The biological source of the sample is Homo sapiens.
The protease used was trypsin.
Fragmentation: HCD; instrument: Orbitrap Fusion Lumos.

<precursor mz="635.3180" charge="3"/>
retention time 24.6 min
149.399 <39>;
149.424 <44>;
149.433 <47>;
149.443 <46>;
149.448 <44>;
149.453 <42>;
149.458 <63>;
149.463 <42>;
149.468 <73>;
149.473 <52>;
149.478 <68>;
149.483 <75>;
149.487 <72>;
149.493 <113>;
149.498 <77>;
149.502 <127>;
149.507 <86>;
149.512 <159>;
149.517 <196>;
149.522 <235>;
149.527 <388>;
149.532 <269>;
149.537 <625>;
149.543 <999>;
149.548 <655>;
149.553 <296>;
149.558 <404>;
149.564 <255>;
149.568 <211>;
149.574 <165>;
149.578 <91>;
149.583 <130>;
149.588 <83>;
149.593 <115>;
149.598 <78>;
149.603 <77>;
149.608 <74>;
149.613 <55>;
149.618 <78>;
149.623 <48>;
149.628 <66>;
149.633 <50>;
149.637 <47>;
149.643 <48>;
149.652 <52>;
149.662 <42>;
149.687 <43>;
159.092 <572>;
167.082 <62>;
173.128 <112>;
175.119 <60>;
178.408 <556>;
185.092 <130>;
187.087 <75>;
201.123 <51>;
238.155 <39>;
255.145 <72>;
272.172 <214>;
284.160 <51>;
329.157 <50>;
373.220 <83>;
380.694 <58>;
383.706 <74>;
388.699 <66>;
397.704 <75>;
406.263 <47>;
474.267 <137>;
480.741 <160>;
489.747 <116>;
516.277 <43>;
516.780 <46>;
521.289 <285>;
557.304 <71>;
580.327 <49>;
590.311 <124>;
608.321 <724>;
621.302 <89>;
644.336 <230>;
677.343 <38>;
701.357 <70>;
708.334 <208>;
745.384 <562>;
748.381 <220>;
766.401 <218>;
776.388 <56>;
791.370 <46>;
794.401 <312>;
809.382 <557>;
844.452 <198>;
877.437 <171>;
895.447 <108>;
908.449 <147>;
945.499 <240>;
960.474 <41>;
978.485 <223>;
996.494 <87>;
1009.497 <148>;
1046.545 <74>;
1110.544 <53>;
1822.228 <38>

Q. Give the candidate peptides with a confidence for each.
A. (+304.21)-TDSWTTVTSM(+15.99)TTPR
Est. probability: 99%
Not ruled out: none

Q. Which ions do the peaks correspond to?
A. 608.321: b3; 159.092: immonium W; 745.384: y7-CH4SO; 809.382: y7; 794.401: b4; 521.289: b2; 945.499: y9-CH4SO; 644.336: y6-CH4SO; 978.485: b6-H2O; 766.401: a4; 272.172: y2; 708.334: y6; 844.452: y8-CH4SO; 877.437: b5-H2O; 1009.497: y9; 908.449: y8; 474.267: y4; 590.311: b3-H2O; 895.447: b5; 621.302: y5; 996.494: b6; 373.220: y3; 1046.545: y10-CH4SO; 255.145: y2-NH3; 557.304: y5-CH4SO; 175.119: y1; 776.388: b4-H2O; 1110.544: y10; 580.327: a3; 406.263: b1; 791.370: y7-H2O

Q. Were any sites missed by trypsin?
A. No, none.

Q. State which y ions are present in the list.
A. y1, y2, y3, y4, y5, y6, y7, y8, y9 and y10.